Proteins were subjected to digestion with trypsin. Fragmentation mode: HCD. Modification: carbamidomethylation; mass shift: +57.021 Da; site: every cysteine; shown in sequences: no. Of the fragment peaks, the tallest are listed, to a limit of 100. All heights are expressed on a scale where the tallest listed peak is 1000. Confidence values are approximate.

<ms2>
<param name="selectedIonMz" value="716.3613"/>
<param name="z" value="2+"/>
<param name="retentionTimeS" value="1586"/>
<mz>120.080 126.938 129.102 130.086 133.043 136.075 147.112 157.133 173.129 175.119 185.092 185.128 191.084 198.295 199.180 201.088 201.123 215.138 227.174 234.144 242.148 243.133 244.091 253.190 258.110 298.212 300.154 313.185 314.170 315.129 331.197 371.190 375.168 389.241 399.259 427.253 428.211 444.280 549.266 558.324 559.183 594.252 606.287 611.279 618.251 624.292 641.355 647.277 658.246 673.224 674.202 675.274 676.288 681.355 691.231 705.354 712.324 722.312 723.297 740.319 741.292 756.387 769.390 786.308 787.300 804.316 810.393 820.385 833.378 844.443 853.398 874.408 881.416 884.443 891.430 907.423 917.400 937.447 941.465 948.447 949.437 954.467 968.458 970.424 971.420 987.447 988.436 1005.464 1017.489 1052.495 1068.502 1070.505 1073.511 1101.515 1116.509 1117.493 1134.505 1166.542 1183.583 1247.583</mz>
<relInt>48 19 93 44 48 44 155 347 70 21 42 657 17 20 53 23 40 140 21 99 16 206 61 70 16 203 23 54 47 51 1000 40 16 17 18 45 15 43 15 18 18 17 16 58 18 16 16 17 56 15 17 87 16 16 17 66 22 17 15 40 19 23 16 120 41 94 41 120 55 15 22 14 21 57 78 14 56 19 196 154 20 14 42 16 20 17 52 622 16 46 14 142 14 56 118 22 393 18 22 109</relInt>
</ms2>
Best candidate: ALIEGGADM[Oxidation]NIPSK (0.99)
PTMs: oxidation on M9; Precursor error: +0.4 ppm; Matched intensity: 75%; Cleavages seen: 12 of 13; Measured neutral mass: 1430.708 Da; Residues whose order the peaks leave open: A1-L2
Ion assignments: 331.197 y3 | 185.128 b2 | 1005.464 y10 | 1134.505 y11 | 157.133 a2 | 243.133 int(IE) | 298.212 b3 | 941.465 y10-CH4SO | 147.112 y1 | 948.447 y9 | 1070.505 y11-CH4SO | 215.138 int(IE-CO) | 820.385 y7 | 1247.583 y12 | 234.144 y2 | 129.102 y1-H2O | 891.430 y8 | 705.354 y6 | 244.091 int(EGG) | 884.443 y9-CH4SO | 1101.515 b11 | 313.185 y3-H2O | 199.180 int(LI-CO) | 988.436 b10 | 315.129 int(EGGA) | 314.170 y3-NH3 | 427.253 b4 | 130.086 y1-NH3 | 444.280 y4 | 185.092 int(PS) | 810.393 b9-CH4SO | 756.387 y7-CH4SO | 300.154 int(IEG) | 227.174 int(LI) | 971.420 b10-NH3 | 399.259 a4 | 558.324 y5 | 987.447 y10-H2O | 970.424 b10-H2O | 624.292 y12++ | 641.355 y6-CH4SO | 375.168 int(M[Oxidation]NI)